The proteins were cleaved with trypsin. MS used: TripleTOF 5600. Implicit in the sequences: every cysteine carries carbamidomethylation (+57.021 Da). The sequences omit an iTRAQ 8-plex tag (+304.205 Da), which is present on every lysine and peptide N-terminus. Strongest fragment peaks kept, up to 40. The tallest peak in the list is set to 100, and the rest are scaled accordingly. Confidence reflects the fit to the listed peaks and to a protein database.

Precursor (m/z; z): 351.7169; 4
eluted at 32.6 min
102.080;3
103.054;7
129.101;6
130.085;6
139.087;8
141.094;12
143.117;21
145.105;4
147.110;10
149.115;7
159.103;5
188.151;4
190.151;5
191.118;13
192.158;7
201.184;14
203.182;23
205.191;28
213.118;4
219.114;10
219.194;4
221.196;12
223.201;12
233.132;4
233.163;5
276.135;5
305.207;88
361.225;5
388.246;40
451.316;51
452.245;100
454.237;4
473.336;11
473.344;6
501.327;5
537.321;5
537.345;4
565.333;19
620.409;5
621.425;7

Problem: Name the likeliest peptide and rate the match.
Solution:
#1 M(+15.99)IFAGIK	95%

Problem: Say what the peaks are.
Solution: 452.25 (b1+), 451.32 (y1+), 565.33 (b2+), 621.43 (y3+), 276.14 (int. FAG), 537.35 (a2+)